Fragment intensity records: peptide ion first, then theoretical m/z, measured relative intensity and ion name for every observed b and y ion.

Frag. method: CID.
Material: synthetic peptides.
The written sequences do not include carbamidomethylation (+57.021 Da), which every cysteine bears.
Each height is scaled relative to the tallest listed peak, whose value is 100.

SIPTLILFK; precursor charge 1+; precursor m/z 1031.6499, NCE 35
294.181,5 y2
399.224,3 b4
407.265,18 y3
512.308,7 b5
520.349,16 y4
625.392,9 b6
633.433,7 y5
734.481,1 y6
738.476,5 b7
831.534,100 y7
885.544,3 b8

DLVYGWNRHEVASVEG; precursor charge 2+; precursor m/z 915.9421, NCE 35
304.150,1 y3
328.187,6 b3
391.182,4 y4
414.198,5 y8^2
462.219,5 y5
491.250,5 b4
492.249,4 y9^2
502.751,4 b8^2
548.271,2 b5
549.270,2 y10^2
561.288,4 y6
571.281,14 b9^2
635.802,33 b10^2
642.310,10 y11^2
670.821,11 y12^2
685.336,46 b11^2
690.330,5 y7
720.855,79 b12^2
734.351,7 b6
752.352,22 y13^2
764.371,43 b13^2
801.887,30 y14^2
813.905,30 b14^2
827.389,14 y8
848.394,4 b7
858.429,30 y15^2
878.426,100 b15^2
983.490,5 y9
1004.495,7 b8
1097.533,10 y10
1141.554,14 b9
1270.596,14 b10
1283.613,4 y11
1340.634,7 y12
1369.665,15 b11
1440.702,5 b12
1503.698,4 y13

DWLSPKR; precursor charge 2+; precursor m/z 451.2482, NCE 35
175.119,5 y1
244.153,1 y4^2
300.695,9 y5^2
302.114,64 b2
303.214,11 y2
393.735,70 y6^2
400.267,29 y3
415.198,15 b3
487.299,93 y4
502.230,6 b4
600.383,100 y5

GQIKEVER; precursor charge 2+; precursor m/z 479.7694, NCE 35
175.119,15 y1
186.087,55 b2
299.171,17 b3
304.162,7 y2
330.687,11 y5^2
387.229,55 y6^2
392.714,4 b7^2
403.230,33 y3
427.266,2 b4
451.259,3 y7^2
532.273,76 y4
556.309,9 b5
655.377,3 b6
660.367,100 y5
773.452,50 y6
784.420,12 b7

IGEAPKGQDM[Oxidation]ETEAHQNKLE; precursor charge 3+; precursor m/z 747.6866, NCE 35
261.145,8 y2
300.155,10 b3
371.193,31 b4
384.704,5 y6^2
389.239,3 y3
420.222,5 y7^2
484.743,5 y8^2
503.282,10 y4
522.245,5 b10^2
535.267,10 y9^2
586.766,8 b11^2
596.340,15 b6
599.789,5 y10^2
631.341,10 y5
637.290,13 b12^2
653.362,5 b7
673.306,41 y11^2
701.811,5 b13^2
730.820,18 y12^2
737.330,5 b14^2
768.400,18 y6
781.420,10 b8
805.859,36 b15^2
823.360,13 y14^2
839.437,15 y7
869.889,23 b16^2
887.407,8 y15^2
896.447,33 b9
926.910,31 b17^2
935.934,100 y16^2
968.480,8 y8
971.452,21 y17^2
990.958,90 b18^2
1035.974,10 y18^2
1043.483,5 b10
1047.500,8 b19^2
1064.484,23 y19^2
1069.527,8 y9
1172.525,8 b11
1198.570,3 y10
1402.615,3 b13
1473.653,5 b14

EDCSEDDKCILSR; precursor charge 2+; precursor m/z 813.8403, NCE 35
262.151,5 y2
375.235,11 y3
405.107,2 b3
446.239,2 y7^2
488.319,9 y4
492.139,2 b4
568.274,2 y9^2
611.790,13 y10^2
648.350,22 y5
683.268,16 b11^2
691.806,100 y11^2
736.209,5 b6
749.319,16 y12^2
776.445,31 y6
851.236,5 b7
891.472,27 y7
1006.499,18 y8
1135.541,5 y9
1139.362,2 b9
1222.573,7 y10
1252.446,4 b10
1365.530,4 b11

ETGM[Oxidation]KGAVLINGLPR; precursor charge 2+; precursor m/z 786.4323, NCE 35
272.172,16 y2
385.256,6 y3
435.154,3 b4
442.277,13 y4
452.234,3 b9^2
556.320,39 y5
563.249,6 b5
569.359,10 y11^2
620.271,3 b6
669.404,32 y6
671.387,23 y13^2
691.308,10 b7
699.376,6 b14^2
721.911,45 y14^2
782.488,10 y7
881.557,32 y8
903.460,3 b9
952.594,19 y9
1009.615,100 y10
1016.544,6 b10
1130.587,6 b11
1137.710,16 y11
1300.693,6 b13
1341.767,6 y13

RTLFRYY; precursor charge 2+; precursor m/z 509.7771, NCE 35
182.081,4 y1
258.156,1 b2
337.708,43 b5^2
345.145,8 y2
371.240,5 b3
419.240,29 b6^2
431.727,2 y6^2
501.246,100 y3
518.309,9 b4
648.314,5 y4
674.410,1 b5
761.398,11 y5
862.446,21 y6

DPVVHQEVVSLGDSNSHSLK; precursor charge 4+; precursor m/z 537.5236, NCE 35
213.087,4 b2
242.648,1 y4^2
258.136,1 y7^3
260.197,3 y2
274.645,1 b5^2
286.164,1 y5^2
312.155,8 b3
338.674,3 b6^2
343.185,1 y6^2
347.229,3 y3
353.181,2 y10^3
382.191,4 y11^3
386.701,11 y7^2
403.196,9 b7^2
411.224,3 b4
415.214,8 y12^3
444.215,8 y8^2
448.237,3 y13^3
452.730,16 b8^2
472.725,29 y9^2
484.288,8 y4
491.251,26 y14^3
502.264,14 b9^2
529.267,54 y10^2
545.780,4 b10^2
548.283,4 b5
571.320,4 y5
572.783,54 y11^2
579.624,19 y16^3
600.955,8 b17^3
602.322,9 b11^2
612.646,24 y17^3
622.318,54 y12^2
629.966,6 b18^3
630.833,2 b12^2
645.669,100 y18^3
667.661,4 b19^3
671.852,12 y13^2
676.341,4 b6
678.020,9 y19^3
685.363,5 y6
688.346,4 b13^2
731.862,2 b14^2
736.373,4 y14^2
772.395,3 y7
788.884,8 b15^2
800.402,5 y15^2
805.384,6 b7
868.932,2 y16^2
887.422,2 y8
904.452,9 b8
944.443,5 y9
1003.521,2 b9